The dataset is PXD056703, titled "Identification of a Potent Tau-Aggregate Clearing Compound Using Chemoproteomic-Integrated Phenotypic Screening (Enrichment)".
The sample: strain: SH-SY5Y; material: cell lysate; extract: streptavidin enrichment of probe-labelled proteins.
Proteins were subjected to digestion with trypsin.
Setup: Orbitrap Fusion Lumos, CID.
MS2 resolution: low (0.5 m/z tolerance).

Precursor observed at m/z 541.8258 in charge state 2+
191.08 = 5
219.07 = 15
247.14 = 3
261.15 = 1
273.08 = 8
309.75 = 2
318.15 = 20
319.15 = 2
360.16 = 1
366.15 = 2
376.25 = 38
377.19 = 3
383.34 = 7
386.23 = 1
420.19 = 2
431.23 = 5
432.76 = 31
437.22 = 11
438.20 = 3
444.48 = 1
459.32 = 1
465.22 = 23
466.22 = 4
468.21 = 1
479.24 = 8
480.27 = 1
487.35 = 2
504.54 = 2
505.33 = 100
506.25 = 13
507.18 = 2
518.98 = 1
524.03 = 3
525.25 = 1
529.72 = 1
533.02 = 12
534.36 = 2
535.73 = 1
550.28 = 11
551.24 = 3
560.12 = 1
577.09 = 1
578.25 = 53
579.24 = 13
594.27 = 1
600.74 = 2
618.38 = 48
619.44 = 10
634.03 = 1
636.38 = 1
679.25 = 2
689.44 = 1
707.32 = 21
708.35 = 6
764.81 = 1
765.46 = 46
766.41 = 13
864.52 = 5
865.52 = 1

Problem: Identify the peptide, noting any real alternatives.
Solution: FAVFIEK[TMT6plex]
Confidence: 99%

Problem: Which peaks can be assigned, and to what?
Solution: {"a2": 191.08, "b2": 219.07, "b3": 318.15, "y1": 376.25, "y1+i": 377.19, "y4²⁺": 383.34, "y5²⁺": 432.76, "a4": 437.22, "b4": 465.22, "b4+i": 466.22, "y2-H2O": 487.35, "y2": 505.33, "y2+i": 506.25, "precursor-H2O²⁺": 533.02, "a5": 550.28, "b5": 578.25, "b5+i": 579.24, "y3": 618.38, "y3+i": 619.44, "b6": 707.32, "b6+i": 708.35, "y4": 765.46, "y4+i": 766.41, "y5": 864.52, "y5+i": 865.52}

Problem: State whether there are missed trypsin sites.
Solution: Zero.

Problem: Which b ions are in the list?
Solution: b2, b3, b4, b5 and b6.

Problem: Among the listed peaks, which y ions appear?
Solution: y1, y2, y3, y4 and y5.